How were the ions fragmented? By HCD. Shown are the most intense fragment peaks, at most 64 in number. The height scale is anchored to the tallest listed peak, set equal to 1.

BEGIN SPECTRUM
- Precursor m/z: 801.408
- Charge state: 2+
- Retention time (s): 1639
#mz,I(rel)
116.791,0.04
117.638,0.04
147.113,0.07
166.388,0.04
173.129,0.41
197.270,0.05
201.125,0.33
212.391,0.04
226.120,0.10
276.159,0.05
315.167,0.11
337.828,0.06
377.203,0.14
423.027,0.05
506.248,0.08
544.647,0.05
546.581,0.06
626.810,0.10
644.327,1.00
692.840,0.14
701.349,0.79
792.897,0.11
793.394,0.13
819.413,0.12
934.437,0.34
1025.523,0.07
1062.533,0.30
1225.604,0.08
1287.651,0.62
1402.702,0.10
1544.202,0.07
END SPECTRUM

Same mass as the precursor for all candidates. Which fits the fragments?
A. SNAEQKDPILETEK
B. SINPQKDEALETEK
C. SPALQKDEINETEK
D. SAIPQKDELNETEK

Best fit: B

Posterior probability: 0.99
Annotation: 147.113 = y1; 276.159 = y2; 377.203 = y3; 506.248 = y4; 819.413 = y7; 934.437 = y8; 1062.533 = y9; 1287.651 = y11; 644.327 = y11 2+; 701.349 = y12 2+; 201.125 = b2; 315.167 = b3; 1225.604 = b11; 692.840 = y12-NH3 2+; 173.129 = a2; 792.897 = precursor-NH3 2+; 226.120 = internal PQ; 793.394 = precursor-NH3 2+ 13C